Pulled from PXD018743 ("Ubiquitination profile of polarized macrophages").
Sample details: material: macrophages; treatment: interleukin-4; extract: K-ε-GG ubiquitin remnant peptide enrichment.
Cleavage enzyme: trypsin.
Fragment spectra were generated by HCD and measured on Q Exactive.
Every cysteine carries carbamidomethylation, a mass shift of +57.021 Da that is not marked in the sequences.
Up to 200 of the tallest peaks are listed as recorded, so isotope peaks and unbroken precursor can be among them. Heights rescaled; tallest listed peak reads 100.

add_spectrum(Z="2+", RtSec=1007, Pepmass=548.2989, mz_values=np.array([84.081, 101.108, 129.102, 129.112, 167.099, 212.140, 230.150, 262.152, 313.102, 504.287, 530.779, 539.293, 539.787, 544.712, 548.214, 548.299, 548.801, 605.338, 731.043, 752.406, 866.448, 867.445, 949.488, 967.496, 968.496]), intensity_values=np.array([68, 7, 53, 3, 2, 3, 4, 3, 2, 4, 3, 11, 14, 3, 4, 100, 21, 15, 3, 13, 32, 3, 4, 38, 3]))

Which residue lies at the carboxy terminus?
R, that is, arginine.

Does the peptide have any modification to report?
Yes. On the peptide: a diglycine remnant of ubiquitin on K6.

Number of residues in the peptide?
The peptide is 8 residues long.

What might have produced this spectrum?
KTNFTK[GG]SR (confident, 99%)

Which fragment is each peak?
immonium K-NH3 at 84.081; a1 at 101.108; immonium R at 129.112; b2-H2O at 212.140; b2 at 230.150; y2 at 262.152; y3 at 504.287; parent-H2O++ at 539.293; parent-NH3++ at 539.787; parent++ at 548.299; parent++ M+1 at 548.801; y4 at 605.338; y5 at 752.406; y6 at 866.448; y6 M+1 at 867.445; y7-H2O at 949.488; y7 at 967.496; y7 M+1 at 968.496